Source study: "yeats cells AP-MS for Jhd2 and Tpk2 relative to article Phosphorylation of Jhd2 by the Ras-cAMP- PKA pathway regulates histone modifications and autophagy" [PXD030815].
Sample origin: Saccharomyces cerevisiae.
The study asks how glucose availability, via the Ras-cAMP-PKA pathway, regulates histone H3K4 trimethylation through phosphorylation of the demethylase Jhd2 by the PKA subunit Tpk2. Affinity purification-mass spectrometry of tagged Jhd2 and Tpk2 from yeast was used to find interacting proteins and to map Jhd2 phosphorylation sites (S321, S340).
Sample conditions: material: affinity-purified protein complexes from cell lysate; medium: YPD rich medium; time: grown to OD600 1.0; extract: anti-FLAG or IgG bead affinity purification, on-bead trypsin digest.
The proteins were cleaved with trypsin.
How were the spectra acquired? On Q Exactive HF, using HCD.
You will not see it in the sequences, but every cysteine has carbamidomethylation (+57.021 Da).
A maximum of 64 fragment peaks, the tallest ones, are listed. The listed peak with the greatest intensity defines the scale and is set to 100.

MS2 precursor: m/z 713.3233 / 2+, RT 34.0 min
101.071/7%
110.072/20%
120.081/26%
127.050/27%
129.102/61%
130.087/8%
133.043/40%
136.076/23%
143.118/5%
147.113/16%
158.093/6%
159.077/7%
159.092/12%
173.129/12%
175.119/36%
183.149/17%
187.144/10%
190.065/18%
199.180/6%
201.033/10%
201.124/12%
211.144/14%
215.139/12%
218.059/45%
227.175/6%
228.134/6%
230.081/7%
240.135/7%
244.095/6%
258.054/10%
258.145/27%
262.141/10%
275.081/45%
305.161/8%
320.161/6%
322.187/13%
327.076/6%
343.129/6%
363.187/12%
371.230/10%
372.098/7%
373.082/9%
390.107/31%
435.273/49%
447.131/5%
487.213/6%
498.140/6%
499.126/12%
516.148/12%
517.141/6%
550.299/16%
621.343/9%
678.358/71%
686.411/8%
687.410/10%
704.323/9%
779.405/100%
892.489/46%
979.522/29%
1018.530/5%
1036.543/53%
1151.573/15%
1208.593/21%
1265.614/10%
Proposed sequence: CGGDGSLTGADLFR
Chance of being right: 99%
Modified residues: only the fixed ones
Error: -2.4 ppm
Matched intensity: 69%
Cleavages seen: 12 of 13
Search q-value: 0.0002
Specificity: one end was not made by the enzyme
Residues whose order the peaks leave open: G9-A10
Fragment ions: y1 = 175.119; y2 = 322.187; y3 = 435.273; y4 = 550.299; y6 = 678.358; y7 = 779.405; y8 = 892.489; y9 = 979.522; y10 = 1036.543; y11 = 1151.573; y12 = 1208.593; y13 = 1265.614; b2 = 218.059; b3 = 275.081; b4 = 390.107; b5 = 447.131; y1-NH3 = 158.093; y2-NH3 = 305.161; y10-H2O = 1018.530; b4-H2O = 372.098; b6-H2O = 516.148; a1 = 133.043; a2 = 190.065; precursor-H2O++ = 704.323; internal TG = 159.077; internal SL-CO = 173.129; internal LT-CO = 187.144; internal SL = 201.124; internal LT = 215.139; internal GSL-H2O = 240.135; internal GAD = 244.095; internal GSL = 258.145; immonium F = 120.081